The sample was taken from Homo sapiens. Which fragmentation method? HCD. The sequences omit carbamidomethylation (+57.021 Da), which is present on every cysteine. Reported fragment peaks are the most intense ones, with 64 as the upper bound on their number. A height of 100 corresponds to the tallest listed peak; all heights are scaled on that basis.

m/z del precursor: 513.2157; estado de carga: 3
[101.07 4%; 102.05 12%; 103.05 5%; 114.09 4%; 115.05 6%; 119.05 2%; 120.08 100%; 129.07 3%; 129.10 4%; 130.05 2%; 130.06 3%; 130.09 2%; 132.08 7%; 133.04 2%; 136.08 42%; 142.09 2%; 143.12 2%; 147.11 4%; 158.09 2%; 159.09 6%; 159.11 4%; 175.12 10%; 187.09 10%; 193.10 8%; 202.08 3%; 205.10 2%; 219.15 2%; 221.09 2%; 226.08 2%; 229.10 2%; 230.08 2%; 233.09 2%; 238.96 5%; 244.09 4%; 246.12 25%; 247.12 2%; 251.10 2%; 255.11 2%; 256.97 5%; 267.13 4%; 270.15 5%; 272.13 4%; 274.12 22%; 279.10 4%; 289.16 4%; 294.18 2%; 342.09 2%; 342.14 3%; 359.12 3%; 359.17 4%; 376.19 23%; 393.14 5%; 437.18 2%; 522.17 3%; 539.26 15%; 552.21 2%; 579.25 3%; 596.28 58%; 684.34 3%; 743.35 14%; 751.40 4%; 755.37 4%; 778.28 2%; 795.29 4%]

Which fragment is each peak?
- 102.05: imm(E)
- 120.08: imm(F)
- 136.08: imm(Y)
- 158.09: y1-NH3
- 159.09: imm(W)
- 175.12: y1
- 193.10: internal-GY-CO
- 202.08: internal-SN
- 205.10: internal-FG
- 221.09: internal-GY
- 226.08: internal-NE-H2O
- 230.08: internal-DN
- 233.09: internal-YS-H2O
- 244.09: internal-NE
- 246.12: a2
- 251.10: internal-YS
- 272.13: y2-NH3
- 274.12: b2
- 279.10: internal-YD
- 289.16: y2
- 359.12: internal-DNE
- 359.17: y3-NH3
- 376.19: y3
- 393.14: internal-YDN
- 437.18: b3
- 539.26: y4
- 552.21: b4
- 579.25: y5-NH3
- 596.28: y5
- 743.35: y6
- 795.29: b6

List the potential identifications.
SWYDNEFGYSNR
Match probability: 0.99